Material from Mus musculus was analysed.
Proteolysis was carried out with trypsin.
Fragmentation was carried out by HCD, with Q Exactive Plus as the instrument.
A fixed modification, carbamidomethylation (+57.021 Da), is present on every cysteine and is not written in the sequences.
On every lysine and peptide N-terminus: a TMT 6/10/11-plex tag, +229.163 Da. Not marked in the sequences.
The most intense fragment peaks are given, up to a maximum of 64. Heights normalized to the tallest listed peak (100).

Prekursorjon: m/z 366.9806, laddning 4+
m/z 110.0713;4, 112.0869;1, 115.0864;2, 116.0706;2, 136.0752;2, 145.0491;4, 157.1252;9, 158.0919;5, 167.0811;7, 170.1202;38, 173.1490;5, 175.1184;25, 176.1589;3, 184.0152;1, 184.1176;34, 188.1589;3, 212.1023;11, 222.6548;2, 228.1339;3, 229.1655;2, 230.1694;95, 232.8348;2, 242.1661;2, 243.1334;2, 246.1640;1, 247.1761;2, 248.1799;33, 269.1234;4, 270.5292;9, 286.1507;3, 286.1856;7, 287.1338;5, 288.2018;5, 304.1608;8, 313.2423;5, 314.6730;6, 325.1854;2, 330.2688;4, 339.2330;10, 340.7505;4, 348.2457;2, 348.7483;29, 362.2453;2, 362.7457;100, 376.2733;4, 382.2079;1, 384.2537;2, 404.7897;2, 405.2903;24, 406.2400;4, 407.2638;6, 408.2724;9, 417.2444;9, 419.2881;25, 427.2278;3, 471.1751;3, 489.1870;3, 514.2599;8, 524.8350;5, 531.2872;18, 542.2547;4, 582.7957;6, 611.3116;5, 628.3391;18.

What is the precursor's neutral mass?
1463.893 Da, from (m/z − 1.00728) × 4.

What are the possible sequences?
* HKIPNLER 99%

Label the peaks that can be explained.
110.0713 imm. H, 112.0869 imm. R-NH3, 158.0919 y1-NH3, 175.1184 y1, 184.1176 b1++, 212.1023 int. PN, 228.1339 int. NL, 230.1694 cleaved tag, 242.1661 b2+++, 243.1334 int. LE, 286.1507 y2-H2O, 287.1338 y2-NH3, 304.1608 y2, 314.6730 y5++, 325.1854 int. IPN, 339.2330 a1, 362.7457 b2++, 417.2444 y3, 419.2881 b3++, 514.2599 y4-NH3, 524.8350 b5++, 531.2872 y4, 611.3116 y5-NH3, 628.3391 y5

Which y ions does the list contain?
y1, y2, y3, y4 and y5.

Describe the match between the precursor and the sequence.
Theoretical m/z = 366.9817, thus error = -3.1 ppm.

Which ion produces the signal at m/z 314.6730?
The peak at m/z 314.6730 is the ion y5++, which here means the last 5 residues (PNLER), charge 2+.